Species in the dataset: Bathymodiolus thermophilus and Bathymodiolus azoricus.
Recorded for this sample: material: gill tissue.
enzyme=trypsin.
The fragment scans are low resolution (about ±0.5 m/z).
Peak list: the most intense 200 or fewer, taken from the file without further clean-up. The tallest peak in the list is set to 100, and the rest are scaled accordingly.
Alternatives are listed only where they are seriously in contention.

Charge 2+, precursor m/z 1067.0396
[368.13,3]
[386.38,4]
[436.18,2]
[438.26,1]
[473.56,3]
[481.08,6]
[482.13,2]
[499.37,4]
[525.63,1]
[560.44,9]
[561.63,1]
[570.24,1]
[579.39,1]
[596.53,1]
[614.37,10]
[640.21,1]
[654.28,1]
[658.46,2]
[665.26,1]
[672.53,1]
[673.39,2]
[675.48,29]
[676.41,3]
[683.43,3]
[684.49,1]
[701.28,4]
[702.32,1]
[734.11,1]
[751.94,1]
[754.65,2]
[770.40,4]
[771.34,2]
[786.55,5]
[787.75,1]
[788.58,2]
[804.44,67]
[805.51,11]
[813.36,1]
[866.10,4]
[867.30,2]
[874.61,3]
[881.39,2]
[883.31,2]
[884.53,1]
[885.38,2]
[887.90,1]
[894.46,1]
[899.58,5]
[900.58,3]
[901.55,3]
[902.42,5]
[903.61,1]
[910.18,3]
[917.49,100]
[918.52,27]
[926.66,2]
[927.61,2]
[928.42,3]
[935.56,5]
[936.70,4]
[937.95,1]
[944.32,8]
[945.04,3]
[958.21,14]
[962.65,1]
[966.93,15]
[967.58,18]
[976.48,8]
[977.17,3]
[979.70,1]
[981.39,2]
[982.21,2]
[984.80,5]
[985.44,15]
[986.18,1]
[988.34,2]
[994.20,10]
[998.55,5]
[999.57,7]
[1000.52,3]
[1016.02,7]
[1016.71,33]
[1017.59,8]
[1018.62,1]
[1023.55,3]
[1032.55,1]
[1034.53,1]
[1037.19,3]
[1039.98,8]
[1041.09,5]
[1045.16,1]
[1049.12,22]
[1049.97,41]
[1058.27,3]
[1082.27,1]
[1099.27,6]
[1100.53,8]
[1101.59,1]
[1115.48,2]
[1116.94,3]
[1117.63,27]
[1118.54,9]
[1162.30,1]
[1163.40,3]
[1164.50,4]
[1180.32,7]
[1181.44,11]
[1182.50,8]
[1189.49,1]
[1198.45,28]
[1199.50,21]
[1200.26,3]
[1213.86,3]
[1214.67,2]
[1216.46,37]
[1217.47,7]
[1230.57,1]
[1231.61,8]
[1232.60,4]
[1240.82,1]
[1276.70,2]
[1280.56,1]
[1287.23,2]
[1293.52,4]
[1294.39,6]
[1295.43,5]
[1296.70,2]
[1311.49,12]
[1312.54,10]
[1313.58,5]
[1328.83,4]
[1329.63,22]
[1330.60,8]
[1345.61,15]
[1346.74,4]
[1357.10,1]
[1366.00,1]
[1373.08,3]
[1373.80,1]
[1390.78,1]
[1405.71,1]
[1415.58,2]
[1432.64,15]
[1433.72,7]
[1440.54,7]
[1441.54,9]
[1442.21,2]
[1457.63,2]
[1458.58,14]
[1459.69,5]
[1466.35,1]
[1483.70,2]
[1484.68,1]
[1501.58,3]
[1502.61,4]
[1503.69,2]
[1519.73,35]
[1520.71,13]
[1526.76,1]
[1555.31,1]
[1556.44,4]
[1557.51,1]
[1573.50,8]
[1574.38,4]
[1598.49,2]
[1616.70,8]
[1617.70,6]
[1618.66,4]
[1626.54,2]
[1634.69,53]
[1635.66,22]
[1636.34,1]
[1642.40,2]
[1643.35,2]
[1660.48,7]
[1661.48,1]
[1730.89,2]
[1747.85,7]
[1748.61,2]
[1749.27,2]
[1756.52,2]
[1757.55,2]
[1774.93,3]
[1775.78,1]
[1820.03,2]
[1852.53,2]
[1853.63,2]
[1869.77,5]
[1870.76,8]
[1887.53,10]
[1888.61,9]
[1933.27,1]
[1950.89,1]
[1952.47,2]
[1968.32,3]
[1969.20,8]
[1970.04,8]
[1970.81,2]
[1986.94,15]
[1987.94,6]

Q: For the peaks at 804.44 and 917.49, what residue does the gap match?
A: Gap of 113.05 observed, consistent with residue mass 113.08 for leucine or isoleucine (L/I).

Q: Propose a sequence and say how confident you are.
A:
* TVNAIDSSNNTVIEDSNLVK, confident

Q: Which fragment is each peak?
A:
917.49  y8
804.44  y7
1634.69  y15
1216.46  b12
1519.73  y14
1016.71  y9 or y19^2+
675.48  y6
1198.45  b12-H2O
918.52  y8 M+1
1117.63  y10
1329.63  b13
1635.66  y15 M+1
1345.61  y12
1986.94  b19
1432.64  y13
966.93  y18^2+
1458.58  b14
958.21  y18-H2O^2+
1520.71  y14 M+1
1311.49  b13-H2O
805.51  y7 M+1
1312.54  b13-H2O M+1
614.37  b6
560.44  y5
1118.54  y10 M+1
1441.54  b14-NH3
1231.61  y11
1870.76  b18-NH3
1330.60  b13 M+1
1616.70  y15-H2O
1747.85  y16
1217.47  b12 M+1
1440.54  b14-H2O
1433.72  y13 M+1
1987.94  b19 M+1
1459.69  b14 M+1
902.42  b9
1869.77  b18-H2O
1346.74  y12 M+1
386.38  b4
499.37  b5
701.28  b7
770.40  b8-H2O
1232.60  y11 M+1
676.41  y6 M+1
368.13  b4-H2O
1774.93  b17
683.43  b7-H2O
885.38  b9-NH3
1415.58  y13-NH3
1730.89  y16-NH3
561.63  y5 M+1
684.49  b7-H2O M+1
1775.78  b17 M+1
702.32  b7 M+1
903.61  b9 M+1

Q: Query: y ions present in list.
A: y5, y6, y7, y8, y10, y11, y12, y13, y14, y15, y16 and y18.